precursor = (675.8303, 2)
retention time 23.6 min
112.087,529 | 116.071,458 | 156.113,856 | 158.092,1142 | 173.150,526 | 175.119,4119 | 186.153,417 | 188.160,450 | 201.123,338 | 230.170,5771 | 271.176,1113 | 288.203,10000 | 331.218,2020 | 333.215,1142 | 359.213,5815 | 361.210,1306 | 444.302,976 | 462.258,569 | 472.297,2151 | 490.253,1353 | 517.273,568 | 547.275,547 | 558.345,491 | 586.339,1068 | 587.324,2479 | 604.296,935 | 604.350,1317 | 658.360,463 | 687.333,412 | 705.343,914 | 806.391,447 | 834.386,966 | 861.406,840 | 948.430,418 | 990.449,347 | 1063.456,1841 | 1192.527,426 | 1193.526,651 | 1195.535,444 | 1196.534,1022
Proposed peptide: [TMT6plex]-MEGGTENDLR
Match probability: 99%
Also possible: none
Calculated mass: 1349.6448 Da
Error: +0.9 ppm
Protein's organism: Homo sapiens
Stretches of unproven order: none
Explained peaks: 175.119 y1 | 288.203 y2 | 517.273 y4 | 861.406 y8 | 990.449 y9 | 361.210 b1 | 490.253 b2 | 547.275 b3 | 604.296 b4 | 705.343 b5 | 834.386 b6 | 948.430 b7 | 1063.456 b8 | 158.092 y1-17 | 271.176 y2-17 | 687.333 b5-18 | 333.215 a1 | 462.258 a2 | 806.391 a6 | 112.087 immonium R-17 | 230.170 tag ion

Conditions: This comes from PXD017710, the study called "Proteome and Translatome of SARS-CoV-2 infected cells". The sample is from Homo sapiens. Recorded for this sample: run type: fraction series; material: cells; fraction: 1. Protein digestion was performed with trypsin. Instrument = Q Exactive HF; fragmentation = HCD.